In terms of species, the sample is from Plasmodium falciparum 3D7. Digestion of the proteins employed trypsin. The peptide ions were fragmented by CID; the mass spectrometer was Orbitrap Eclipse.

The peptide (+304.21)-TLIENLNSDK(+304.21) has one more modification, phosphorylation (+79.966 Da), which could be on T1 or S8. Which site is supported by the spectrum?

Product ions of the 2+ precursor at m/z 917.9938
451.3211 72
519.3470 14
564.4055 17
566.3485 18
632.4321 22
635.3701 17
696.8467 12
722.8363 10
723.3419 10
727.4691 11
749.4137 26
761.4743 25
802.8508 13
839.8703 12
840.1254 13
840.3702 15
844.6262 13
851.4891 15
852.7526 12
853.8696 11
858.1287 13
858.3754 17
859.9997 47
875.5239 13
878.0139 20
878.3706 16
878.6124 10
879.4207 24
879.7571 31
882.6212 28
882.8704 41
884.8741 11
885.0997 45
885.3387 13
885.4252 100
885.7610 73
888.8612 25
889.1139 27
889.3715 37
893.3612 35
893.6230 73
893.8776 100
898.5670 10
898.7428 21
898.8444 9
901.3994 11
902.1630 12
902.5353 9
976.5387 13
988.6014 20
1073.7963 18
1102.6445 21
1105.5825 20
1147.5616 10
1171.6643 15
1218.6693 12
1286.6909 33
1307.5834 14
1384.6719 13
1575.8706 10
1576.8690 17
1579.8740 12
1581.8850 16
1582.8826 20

site: S8 | peptide: (+304.21)-TLIENLNS(+79.97)DK(+304.21). ion(s): b3 at 632.4321, b4 at 761.4743 and b7 at 1102.6445 | fits: S8 | does not fit: T1.

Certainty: near certain
Fragment assignments: 451.32 y1 | 519.35 b2 | 566.35 y2 | 632.43 b3 | 635.37 y3-98 | 749.41 y4-98 | 761.47 b4 | 875.52 b5 | 976.54 y6-98 | 988.60 b6 | 1102.64 b7 | 1105.58 y7-98 | 1171.66 b8-98 | 1218.67 y8-98 | 1286.69 b9-98 | 1384.67 b9